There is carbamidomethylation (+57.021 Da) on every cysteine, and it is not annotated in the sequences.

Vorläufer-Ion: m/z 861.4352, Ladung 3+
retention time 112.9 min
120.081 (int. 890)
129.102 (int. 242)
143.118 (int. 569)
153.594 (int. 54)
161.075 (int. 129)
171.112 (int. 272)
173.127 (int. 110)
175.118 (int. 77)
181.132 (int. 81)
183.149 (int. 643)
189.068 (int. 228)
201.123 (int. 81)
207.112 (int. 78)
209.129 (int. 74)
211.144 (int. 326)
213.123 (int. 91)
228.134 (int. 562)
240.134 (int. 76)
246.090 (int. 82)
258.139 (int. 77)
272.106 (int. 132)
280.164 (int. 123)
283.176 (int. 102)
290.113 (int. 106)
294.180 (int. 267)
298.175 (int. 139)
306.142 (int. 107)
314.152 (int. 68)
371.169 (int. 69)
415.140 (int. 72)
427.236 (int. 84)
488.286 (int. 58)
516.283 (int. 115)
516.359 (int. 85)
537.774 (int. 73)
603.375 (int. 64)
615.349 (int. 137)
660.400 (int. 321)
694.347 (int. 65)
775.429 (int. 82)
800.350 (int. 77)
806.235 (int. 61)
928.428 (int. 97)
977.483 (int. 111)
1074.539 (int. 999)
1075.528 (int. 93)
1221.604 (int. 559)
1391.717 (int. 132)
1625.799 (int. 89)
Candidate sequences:
1) GIGMGMTVPISFAVFPSDDGSLQKK | 0.90
Mods: none | Molecular formula: C115H184N28O35S2 | Calculated mass: 2581.2920 Da | Bond coverage: 10 of 24 | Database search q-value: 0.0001 | Species: Felis catus
Fragment matches:
120.081 (int. 890) immonium F
129.102 (int. 242) y1-H2O
143.118 (int. 569) a2
153.594 (int. 54) unassigned
161.075 (int. 129) internal GM-CO
171.112 (int. 272) b2
173.127 (int. 110) internal TV-CO
175.118 (int. 77) unassigned
181.132 (int. 81) unassigned
183.149 (int. 643) internal PI-CO
189.068 (int. 228) internal GM
201.123 (int. 81) internal TV
207.112 (int. 78) unassigned
209.129 (int. 74) unassigned
211.144 (int. 326) internal PI
213.123 (int. 91) unassigned
228.134 (int. 562) b3
240.134 (int. 76) unassigned
246.090 (int. 82) internal GMG
258.139 (int. 77) unassigned
272.106 (int. 132) unassigned
280.164 (int. 123) internal TVP-H2O
283.176 (int. 102) unassigned
290.113 (int. 106) unassigned
294.180 (int. 267) unassigned
298.175 (int. 139) internal TVP
306.142 (int. 107) internal SFA
314.152 (int. 68) unassigned
371.169 (int. 69) unassigned
415.140 (int. 72) unassigned
427.236 (int. 84) unassigned
488.286 (int. 58) unassigned
516.283 (int. 115) internal PISFA
516.359 (int. 85) unassigned
537.774 (int. 73) y10++
603.375 (int. 64) y5
615.349 (int. 137) internal PISFAV
660.400 (int. 321) y6
694.347 (int. 65) unassigned
775.429 (int. 82) y7
800.350 (int. 77) unassigned
806.235 (int. 61) unassigned
928.428 (int. 97) unassigned
977.483 (int. 111) y9
1074.539 (int. 999) y10
1075.528 (int. 93) y20-NH3++
1221.604 (int. 559) y11
1391.717 (int. 132) y13
1625.799 (int. 89) y15

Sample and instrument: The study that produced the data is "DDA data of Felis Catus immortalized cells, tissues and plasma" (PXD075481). The sample derives from Felis catus. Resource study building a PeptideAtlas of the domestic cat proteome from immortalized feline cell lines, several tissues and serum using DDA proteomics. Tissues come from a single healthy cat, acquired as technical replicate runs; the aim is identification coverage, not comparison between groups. Sample details: material: brain tissue; health: healthy. For digestion, trypsin was used. The fragmentation method was HCD, and the measurements were made on Q Exactive HF.